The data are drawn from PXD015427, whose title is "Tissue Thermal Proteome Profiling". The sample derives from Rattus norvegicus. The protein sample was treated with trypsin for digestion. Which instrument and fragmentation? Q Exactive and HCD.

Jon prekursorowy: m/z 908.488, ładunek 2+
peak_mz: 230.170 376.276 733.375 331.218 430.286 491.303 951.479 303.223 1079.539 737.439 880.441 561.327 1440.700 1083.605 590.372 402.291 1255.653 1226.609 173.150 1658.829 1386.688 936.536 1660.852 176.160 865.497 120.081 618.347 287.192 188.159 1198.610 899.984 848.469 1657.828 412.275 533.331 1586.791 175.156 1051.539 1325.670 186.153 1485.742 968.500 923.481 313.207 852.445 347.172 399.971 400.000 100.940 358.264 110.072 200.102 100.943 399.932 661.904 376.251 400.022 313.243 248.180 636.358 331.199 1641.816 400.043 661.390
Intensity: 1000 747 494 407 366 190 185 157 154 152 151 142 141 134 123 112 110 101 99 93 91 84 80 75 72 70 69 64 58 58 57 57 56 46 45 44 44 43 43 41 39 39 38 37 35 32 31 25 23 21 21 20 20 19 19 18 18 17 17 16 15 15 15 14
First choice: [+229.1629]-TVMGDFAQFVDK[+229.1629], secure
PTMs: a TMT 6/10/11-plex tag on the N-terminus and a TMT 6/10/11-plex tag on K12 | Chemical formula: C77[13C]8H132N16[15N]2O23S | Calculated monoisotopic mass: 1814.9643 Da | Share of listed intensity explained: 84% | Bond coverage: 11 of 11 | Precursor neutral mass: 1814.961 Da
Fragment ions:
m/z 230.17: whole tag
m/z 376.28: y1
m/z 733.38: b5
m/z 331.22: b1
m/z 430.29: b2
m/z 491.30: y2
m/z 951.48: b7
m/z 303.22: a1
m/z 1079.54: b8
m/z 737.44: y4
m/z 880.44: b6
m/z 561.33: b3
m/z 1440.70: b11
m/z 1083.61: y7
m/z 590.37: y3
m/z 402.29: a2
m/z 1255.65: y9
m/z 1226.61: b9
m/z 1386.69: y10
m/z 936.54: y6
m/z 865.50: y5
m/z 120.08: imm. F
m/z 618.35: b4
m/z 1198.61: a9
m/z 899.98: p-NH3++
m/z 848.47: y5-NH3
m/z 412.28: b2-H2O
m/z 533.33: a3
m/z 1051.54: a8
m/z 1325.67: b10
m/z 923.48: a7
m/z 852.45: a6
m/z 347.17: internal FAQ
m/z 358.26: y1-H2O
m/z 200.10: internal AQ